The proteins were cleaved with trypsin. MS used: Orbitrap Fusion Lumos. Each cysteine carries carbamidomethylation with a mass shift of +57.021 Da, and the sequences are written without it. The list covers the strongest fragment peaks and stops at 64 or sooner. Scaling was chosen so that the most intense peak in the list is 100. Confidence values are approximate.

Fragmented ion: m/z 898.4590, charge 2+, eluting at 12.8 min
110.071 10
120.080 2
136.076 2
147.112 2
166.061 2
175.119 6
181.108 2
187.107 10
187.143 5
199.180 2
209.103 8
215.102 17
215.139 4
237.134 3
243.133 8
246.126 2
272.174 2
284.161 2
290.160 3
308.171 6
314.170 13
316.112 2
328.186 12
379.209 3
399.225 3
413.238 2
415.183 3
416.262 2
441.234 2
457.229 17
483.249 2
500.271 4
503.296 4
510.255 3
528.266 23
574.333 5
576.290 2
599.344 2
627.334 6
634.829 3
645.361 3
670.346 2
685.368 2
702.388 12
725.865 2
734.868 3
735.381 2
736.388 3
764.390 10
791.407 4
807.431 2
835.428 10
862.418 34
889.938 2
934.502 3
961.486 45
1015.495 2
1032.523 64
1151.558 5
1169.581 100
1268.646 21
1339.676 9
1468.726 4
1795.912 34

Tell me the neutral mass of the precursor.
Mass (neutral) 1794.903 Da, computed as (m/z − 1.00728) × 2.

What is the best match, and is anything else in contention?
DVLEAVHAVCGAASQLR
Posterior probability: 0.99

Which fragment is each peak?
175.119 is y1 | 416.262 is y3 | 503.296 is y4 | 574.333 is y5 | 645.361 is y6 | 702.388 is y7 | 862.418 is y8 | 961.486 is y9 | 1032.523 is y10 | 1169.581 is y11 | 1268.646 is y12 | 634.829 is y12^2 | 1339.676 is y13 | 670.346 is y13^2 | 1468.726 is y14 | 734.868 is y14^2 | 791.407 is y15^2 | 215.102 is b2 | 328.186 is b3 | 457.229 is b4 | 528.266 is b5 | 627.334 is b6 | 764.390 is b7 | 835.428 is b8 | 934.502 is b9 | 1151.558 is b11 | 685.368 is y7-NH3 | 1015.495 is y10-NH3 | 725.865 is y14-H2O^2 | 510.255 is b5-H2O | 187.107 is a2 | 500.271 is a5 | 807.431 is a8 | 889.938 is p-NH3^2 | 1795.912 is p | 181.108 is HA-CO internal | 209.103 is HA internal | 215.139 is LE-CO internal | 237.134 is VH internal | 243.133 is LE internal | 308.171 is AVH internal | 314.170 is LEA internal | 379.209 is AVHA internal | 413.238 is VLEA internal | 110.071 is H immonium

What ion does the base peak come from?
Identity of m/z 1169.581: y11 - the last 11 residues (HAVCGAASQLR), charge 1+.

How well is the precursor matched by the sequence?
Expected m/z 898.4596; deviation -0.7 ppm.